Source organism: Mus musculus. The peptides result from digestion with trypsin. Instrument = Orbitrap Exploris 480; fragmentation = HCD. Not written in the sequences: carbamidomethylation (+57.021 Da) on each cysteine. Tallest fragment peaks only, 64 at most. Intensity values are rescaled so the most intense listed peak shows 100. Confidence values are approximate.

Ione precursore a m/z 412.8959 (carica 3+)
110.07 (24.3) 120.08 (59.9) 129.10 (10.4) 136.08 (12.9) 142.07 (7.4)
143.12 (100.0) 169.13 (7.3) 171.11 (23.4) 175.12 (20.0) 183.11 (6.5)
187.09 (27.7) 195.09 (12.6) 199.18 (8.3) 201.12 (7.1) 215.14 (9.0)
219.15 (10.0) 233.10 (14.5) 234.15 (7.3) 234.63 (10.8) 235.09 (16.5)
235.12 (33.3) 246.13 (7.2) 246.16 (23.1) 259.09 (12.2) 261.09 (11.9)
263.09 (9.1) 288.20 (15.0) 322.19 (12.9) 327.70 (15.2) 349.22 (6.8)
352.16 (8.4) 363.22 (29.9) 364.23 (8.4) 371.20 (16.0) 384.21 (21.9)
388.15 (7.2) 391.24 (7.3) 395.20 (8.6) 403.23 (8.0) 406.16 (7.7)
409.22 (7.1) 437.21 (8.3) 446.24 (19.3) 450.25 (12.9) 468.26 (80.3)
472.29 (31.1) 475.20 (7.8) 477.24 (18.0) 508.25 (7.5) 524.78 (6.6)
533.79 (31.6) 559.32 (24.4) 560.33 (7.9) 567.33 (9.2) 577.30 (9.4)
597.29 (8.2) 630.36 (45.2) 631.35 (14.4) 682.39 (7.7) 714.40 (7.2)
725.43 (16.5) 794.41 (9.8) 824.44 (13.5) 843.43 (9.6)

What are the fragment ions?
175.12 -> y1+ +R | 246.16 -> y2+ +A | 446.24 -> y4+ +AE | 559.32 -> y5+ +L | 630.36 -> y6+ +A | 384.21 -> y7++ +H | 824.44 -> y8+ +G | 477.24 -> y9++ +E | 533.79 -> y10++ +L | 171.11 -> b2+ +GL | 524.78 -> y10-H2O++ | 143.12 -> a2+ | 322.19 -> internal HAL | 437.21 -> internal LEGH | 110.07 -> immonium H

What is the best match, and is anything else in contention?
GLLEGHALAEAR (prob. 0.99)
Another precursor seems to contribute: MMEEFVPHSK (3+, m/z 412.19): 234.15 -> y2+ | 263.09 -> b2+ | 371.20 -> y3+ | 468.26 -> y4+ | 567.33 -> y5+ | 714.40 -> y6+ | 843.43 -> y7+